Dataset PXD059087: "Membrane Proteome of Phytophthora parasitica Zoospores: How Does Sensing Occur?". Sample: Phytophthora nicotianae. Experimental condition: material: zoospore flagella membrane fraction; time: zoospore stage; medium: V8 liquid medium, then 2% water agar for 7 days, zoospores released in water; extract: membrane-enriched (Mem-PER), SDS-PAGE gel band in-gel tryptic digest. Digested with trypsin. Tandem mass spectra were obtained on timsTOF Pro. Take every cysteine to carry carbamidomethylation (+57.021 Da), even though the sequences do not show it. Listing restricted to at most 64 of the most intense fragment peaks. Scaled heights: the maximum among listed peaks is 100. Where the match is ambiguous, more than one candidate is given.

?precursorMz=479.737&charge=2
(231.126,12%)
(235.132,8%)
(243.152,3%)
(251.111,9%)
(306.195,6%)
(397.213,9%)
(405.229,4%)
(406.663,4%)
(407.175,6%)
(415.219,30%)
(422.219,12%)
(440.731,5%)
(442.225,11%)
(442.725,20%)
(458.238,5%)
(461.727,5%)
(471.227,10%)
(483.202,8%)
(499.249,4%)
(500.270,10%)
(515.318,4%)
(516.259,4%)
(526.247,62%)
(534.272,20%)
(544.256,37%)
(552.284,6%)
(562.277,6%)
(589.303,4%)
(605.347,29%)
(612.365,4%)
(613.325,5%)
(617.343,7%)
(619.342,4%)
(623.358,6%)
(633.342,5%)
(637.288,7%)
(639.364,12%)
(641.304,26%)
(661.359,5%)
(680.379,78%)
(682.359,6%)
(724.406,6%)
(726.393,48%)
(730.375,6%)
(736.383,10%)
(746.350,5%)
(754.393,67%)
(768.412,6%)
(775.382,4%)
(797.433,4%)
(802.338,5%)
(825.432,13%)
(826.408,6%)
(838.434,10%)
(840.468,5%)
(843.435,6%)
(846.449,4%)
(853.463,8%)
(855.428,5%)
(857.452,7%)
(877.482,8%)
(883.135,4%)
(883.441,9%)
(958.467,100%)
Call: DYKHPLEG
Assignment confidence: very strong
Lower-ranked matches: none close
PTMs: none; Elemental formula: C43H63N11O14; Theoretical neutral mass: 957.4556 Da; Organism: Phytophthora nicotianae
Ions assigned: 397.21 (y4-H2O+), 415.22 (y4+), 422.22 (y7++), 442.23 (b7++), 471.23 (prec-NH3++), 516.26 (a4+), 526.25 (b4-H2O+), 534.27 (y5-H2O+), 544.26 (b4+), 552.28 (y5+), 641.30 (b5+), 680.38 (y6+), 736.38 (b6-H2O+), 754.39 (b6+), 825.43 (y7-H2O+), 826.41 (y7-NH3+), 843.44 (y7+), 883.44 (b7+), 958.47 (prec+)